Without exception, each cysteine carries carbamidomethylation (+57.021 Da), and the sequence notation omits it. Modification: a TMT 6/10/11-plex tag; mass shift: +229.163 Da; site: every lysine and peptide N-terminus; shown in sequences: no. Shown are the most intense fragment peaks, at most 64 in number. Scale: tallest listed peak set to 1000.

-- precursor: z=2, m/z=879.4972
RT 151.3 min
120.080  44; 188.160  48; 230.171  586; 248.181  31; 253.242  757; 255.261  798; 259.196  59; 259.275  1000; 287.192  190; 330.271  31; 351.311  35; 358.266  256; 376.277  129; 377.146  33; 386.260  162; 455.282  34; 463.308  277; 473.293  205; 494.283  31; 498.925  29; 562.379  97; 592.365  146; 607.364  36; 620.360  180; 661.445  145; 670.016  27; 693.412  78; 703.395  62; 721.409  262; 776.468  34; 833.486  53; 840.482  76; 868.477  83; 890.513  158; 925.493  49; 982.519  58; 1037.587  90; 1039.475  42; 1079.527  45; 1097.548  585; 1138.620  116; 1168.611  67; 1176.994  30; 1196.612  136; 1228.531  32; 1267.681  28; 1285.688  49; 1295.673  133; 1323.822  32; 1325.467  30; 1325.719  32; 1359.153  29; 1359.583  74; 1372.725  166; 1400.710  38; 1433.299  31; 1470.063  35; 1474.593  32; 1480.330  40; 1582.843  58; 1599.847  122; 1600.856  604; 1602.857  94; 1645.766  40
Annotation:
ion	m/z
y1	376.277
y2	463.308
y3	562.379
y4	661.445
y5	776.468
y6	833.486
y7	890.513
y8	1037.587
y9	1138.620
y10	1285.688
y11	1372.725
b1	287.192
b2	386.260
b3	473.293
b4	620.360
b5	721.409
b6	868.477
b7	925.493
b8	982.519
b9	1097.548
b10	1196.612
b11	1295.673
y10-H2O	1267.681
b3-H2O	455.282
b5-H2O	703.395
b9-H2O	1079.527
a1	259.196
a2	358.266
a4	592.365
a5	693.412
a6	840.482
int FGGD	377.146
imm F	120.080
whole tag	230.171
ID: GVSFTFGGDVVSK - 99%
Molecular formula: C75[13C]8H130N16[15N]2O23 | Share of listed intensity explained: 53% | Cleavages seen: 12 of 12 | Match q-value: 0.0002 | Source protein: Serine/threonine-protein phosphatase (MGAL_10B005613, A0A8B6HED3) | Protein's organism: Mytilus galloprovincialis | Order not fixed by the main ion series: none

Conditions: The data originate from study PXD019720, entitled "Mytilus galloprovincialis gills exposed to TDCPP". In terms of species, the sample is from Mytilus galloprovincialis. Sample details: run type: fraction series; material: gills; mixed conditions: control, solvent control (acetone) and TDCPP 10 µg/L at 7 and 28 days; extract: high pH reversed-phase peptide fraction; fraction: fraction 7. For digestion, trypsin was used. Measurements were performed with LTQ Orbitrap Elite as the instrument.